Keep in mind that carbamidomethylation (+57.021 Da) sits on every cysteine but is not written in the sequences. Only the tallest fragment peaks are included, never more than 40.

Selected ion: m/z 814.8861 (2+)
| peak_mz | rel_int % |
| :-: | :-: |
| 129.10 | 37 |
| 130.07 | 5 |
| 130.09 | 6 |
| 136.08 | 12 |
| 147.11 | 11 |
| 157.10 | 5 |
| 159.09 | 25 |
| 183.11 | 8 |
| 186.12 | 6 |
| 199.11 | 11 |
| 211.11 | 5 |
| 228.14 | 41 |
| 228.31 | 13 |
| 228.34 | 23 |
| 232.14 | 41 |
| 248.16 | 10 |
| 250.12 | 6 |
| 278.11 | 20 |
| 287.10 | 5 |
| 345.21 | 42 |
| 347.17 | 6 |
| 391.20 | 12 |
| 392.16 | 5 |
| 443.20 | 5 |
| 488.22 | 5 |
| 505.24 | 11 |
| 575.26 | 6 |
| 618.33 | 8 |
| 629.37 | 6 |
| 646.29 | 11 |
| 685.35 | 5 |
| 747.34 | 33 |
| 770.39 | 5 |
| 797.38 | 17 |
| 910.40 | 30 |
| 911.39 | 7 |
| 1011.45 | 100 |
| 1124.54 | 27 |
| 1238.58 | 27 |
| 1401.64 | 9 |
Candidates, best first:
  LNYNITYTANNN[Deamidated]GR (prob. 0.98)
Modified residues: deamidation on N12
Precursor mass error: -0.9 ppm
Matched intensity: 63%
Source protein: Factor H binding protein-like C-terminal domain-containing protein (NCTC10529_01327, A0AAX2J5H2)
Position in protein: 242-255
Species: Kingella kingae
Peak labels:
- Y immonium, 136.08
- b2-NH3, 211.11
- b2, 228.14
- y2, 232.14
- internal-NY-CO, 250.12
- internal-NY, 278.11
- internal-NN[Deamidated]G, 287.10
- y3, 347.17
- b3, 391.20
- internal-NYN, 392.16
- b4-NH3, 488.22
- b4, 505.24
- y5, 575.26
- b5, 618.33
- y6, 646.29
- y7, 747.34
- y8, 910.40
- y9, 1011.45
- y10, 1124.54
- y11, 1238.58
- y12, 1401.64

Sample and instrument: The sample originates from Kingella kingae PYKK081. Recorded for this sample: strain: KK03; genotype: wild type; material: purified type IV pili; medium: chocolate agar. The proteins underwent trypsin digestion. The instrument in this experiment was Orbitrap Exploris 480.